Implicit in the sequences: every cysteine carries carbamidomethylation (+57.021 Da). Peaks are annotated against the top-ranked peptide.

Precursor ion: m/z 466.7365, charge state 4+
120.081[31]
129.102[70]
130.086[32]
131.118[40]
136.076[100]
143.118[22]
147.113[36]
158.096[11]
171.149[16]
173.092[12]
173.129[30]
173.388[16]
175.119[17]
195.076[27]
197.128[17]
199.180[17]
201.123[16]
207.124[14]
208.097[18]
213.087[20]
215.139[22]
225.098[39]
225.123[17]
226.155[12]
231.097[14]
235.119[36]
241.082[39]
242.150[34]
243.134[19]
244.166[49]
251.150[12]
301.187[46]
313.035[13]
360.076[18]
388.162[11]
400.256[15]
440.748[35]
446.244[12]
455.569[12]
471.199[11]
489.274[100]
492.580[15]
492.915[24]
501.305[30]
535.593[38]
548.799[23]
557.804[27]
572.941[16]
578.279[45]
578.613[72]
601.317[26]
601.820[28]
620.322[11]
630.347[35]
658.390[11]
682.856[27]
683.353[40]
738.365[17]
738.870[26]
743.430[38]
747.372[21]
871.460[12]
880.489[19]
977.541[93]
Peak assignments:
  147.113 y1
  244.166 y2
  301.187 y3
  400.256 y4
  501.305 y5
  630.347 y6
  743.430 y7
  880.489 y8
  440.748 y8²⁺
  977.541 y9
  489.274 y9²⁺
  557.804 y10²⁺
  601.317 y11²⁺
  682.856 y12²⁺
  455.569 y12³⁺
  747.372 y13²⁺
  242.150 b2
  129.102 y1-H2O
  130.086 y1-NH3
  226.155 y2-H2O
  548.799 y10-H2O²⁺
  738.365 y13-H2O²⁺
  225.123 b2-NH3
  173.129 internal-TV-CO
  201.123 internal-TV
  207.124 internal-HP-CO
  213.087 internal-ET-H2O
  215.139 internal-LE-CO
  225.098 internal-SH
  231.097 internal-ET
  235.119 internal-HP
  243.134 internal-LE
  251.150 internal-HL
  388.162 internal-YSH
  136.076 imm Y
  601.820 y11²⁺+i
  683.353 y12²⁺+i
  738.870 y13-H2O²⁺+i
Candidate: LQEEYSHPHLETVGPK
Confidence: 99%
Other contenders: none
PTMs: none
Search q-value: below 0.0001
Residues whose order the peaks leave open: L1-Q2

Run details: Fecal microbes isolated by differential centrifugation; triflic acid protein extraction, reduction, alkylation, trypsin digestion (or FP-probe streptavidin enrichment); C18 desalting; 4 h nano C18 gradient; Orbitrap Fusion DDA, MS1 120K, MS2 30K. The sample: organism: human gut microbiota; material: fecal microbes (stool). Protease for the digest: trypsin. Spectra were acquired by HCD fragmentation; the instrument was Orbitrap Fusion.